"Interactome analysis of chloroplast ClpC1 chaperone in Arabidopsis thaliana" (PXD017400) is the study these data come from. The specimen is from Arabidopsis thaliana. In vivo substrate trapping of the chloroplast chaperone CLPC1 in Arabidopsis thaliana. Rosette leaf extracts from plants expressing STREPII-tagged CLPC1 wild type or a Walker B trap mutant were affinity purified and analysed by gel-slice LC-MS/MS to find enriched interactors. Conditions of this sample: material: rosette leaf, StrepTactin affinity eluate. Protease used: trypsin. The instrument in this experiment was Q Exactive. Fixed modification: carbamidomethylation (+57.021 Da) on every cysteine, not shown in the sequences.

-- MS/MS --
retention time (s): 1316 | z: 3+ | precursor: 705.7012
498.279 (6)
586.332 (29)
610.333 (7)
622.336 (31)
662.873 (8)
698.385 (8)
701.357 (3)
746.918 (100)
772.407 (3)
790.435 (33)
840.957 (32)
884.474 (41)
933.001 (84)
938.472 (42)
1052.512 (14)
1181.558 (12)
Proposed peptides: {"SYPSTSPASSSAVTGPPRPIR": "90%"}
Modified residues: none; Monoisotopic mass: 2114.0756 Da; Precursor mass error: +2.9 ppm; Explained intensity: 74%; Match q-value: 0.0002
Interpreted peaks: 662.87 y13^2 | 698.39 y14^2 +A | 746.92 y15^2 +P | 790.44 y16^2 +S | 840.96 y17^2 +T | 884.47 y18^2 +S | 933.00 y19^2 +P | 622.34 y19^3